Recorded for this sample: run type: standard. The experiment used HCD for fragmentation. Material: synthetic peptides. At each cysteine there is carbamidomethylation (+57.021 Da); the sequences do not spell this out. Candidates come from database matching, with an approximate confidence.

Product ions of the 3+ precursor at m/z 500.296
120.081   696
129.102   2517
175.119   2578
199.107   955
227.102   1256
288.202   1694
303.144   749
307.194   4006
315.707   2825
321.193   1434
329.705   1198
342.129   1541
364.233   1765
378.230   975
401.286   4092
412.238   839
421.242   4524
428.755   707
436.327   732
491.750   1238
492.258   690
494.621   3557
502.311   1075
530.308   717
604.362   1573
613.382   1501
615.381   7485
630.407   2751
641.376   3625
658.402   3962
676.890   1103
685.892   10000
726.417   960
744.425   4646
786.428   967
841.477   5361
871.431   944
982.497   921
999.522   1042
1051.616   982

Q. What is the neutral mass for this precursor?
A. With 1.00728 as the proton mass, (m/z − 1.00728) × 3 = 1497.866 Da.

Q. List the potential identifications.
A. KYRPIPEDVLLR
Reliability: 99%
Other contenders: none close

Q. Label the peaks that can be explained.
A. 685.892 is y11²⁺, 615.381 is y5, 841.477 is y7, 744.425 is y6, 421.242 is y7²⁺, 401.286 is y3, 658.402 is b5, 641.376 is b5-NH3, 494.621 is p-NH3³⁺, 630.407 is a5, 175.119 is y1, 288.202 is y2, 604.362 is y10²⁺, 342.129 is int. PED, 321.193 is b5-NH3²⁺, 227.102 is int. PE, 491.750 is b8-NH3²⁺, 329.705 is b5²⁺, 676.890 is y11-H2O²⁺, 999.522 is b8, 1051.616 is y9, 378.230 is b6²⁺, 726.417 is y6-H2O, 199.107 is int. PE-CO, 982.497 is b8-NH3, 412.238 is y7-H2O²⁺, 530.308 is int. YRPI

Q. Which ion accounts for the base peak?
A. At m/z 685.892 the ion is y11²⁺, which denotes the last 11 residues (YRPIPEDVLLR), charge 2+.

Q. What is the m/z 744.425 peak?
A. The peak at m/z 744.425 is y6: the last 6 residues (EDVLLR), charge 1+.

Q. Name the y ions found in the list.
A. y1, y2, y3, y5, y6, y7, y9, y10 and y11.